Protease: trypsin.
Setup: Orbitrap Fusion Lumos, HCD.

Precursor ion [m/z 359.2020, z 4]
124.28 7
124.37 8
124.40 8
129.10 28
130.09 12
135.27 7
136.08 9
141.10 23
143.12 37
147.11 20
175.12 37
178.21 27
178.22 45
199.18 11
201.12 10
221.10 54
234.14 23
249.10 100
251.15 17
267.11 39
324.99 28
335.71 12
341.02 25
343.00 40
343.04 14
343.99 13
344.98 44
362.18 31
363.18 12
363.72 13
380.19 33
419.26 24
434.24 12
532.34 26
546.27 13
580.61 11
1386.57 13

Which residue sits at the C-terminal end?
Residue: lysine (K).

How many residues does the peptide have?
Number of residues: 11.

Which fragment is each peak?
147.11,y1+
234.14,y2+
363.72,y5++
267.11,b2+
380.19,b3+
129.10,y1-H2O+
130.09,y1-NH3+
249.10,b2-H2O+
362.18,b3-H2O+

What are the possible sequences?
EHLLTNHLK(gg)SK 99%

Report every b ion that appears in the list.
b2 and b3.

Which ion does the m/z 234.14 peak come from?
The signal at m/z 234.14 is annotated y2+: the last 2 residues (SK), charge 1+.